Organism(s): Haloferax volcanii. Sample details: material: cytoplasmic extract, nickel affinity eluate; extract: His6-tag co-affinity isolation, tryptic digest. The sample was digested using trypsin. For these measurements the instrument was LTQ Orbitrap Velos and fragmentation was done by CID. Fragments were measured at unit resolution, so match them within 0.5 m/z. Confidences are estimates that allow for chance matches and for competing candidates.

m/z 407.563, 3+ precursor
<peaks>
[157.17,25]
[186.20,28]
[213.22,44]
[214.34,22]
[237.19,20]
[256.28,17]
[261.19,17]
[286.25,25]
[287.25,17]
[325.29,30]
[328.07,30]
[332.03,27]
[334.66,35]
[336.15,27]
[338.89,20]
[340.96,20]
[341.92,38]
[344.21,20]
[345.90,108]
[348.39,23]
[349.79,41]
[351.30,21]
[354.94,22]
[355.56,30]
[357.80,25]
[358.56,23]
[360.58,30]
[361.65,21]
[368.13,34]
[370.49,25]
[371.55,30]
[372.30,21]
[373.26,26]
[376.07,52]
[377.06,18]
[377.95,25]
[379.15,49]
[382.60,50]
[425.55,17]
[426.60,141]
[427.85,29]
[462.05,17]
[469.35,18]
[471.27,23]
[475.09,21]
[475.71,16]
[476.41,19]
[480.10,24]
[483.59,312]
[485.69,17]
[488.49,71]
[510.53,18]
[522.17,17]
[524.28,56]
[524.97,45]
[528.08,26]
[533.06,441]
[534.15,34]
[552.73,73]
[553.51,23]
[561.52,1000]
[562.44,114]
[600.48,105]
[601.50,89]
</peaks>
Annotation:
- 426.60: y8²⁺
- 483.59: y9²⁺
- 533.06: y10²⁺
- 561.52: y11²⁺
Possible peptides:
* VGVNGYGTIGKR (very strong, 99%)
Theoretical neutral mass: 1219.6673 Da
Explained intensity: 49%
Cleavages seen: 4 of 11
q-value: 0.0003
Organism: Haloferax volcanii
Observed mass: 1219.667 Da